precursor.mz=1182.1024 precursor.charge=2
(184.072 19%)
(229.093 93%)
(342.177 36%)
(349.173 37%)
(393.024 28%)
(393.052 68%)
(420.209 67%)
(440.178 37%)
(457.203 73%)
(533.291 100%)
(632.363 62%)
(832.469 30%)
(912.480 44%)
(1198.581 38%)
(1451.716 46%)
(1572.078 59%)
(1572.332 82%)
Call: (cam)-GNLDVDKLNGDWFSIVLASDK
Probability correct: 0.50
Fragment assignments:
(184.072 19%) = ?
(229.093 93%) = b2
(342.177 36%) = b3
(349.173 37%) = y3
(393.024 28%) = ?
(393.052 68%) = ?
(420.209 67%) = y4
(440.178 37%) = b4-NH3
(457.203 73%) = b4
(533.291 100%) = y5
(632.363 62%) = y6
(832.469 30%) = y8
(912.480 44%) = b8
(1198.581 38%) = b11
(1451.716 46%) = y13
(1572.078 59%) = ?
(1572.332 82%) = ?

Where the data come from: Source organism: Rattus norvegicus. The protease used was trypsin.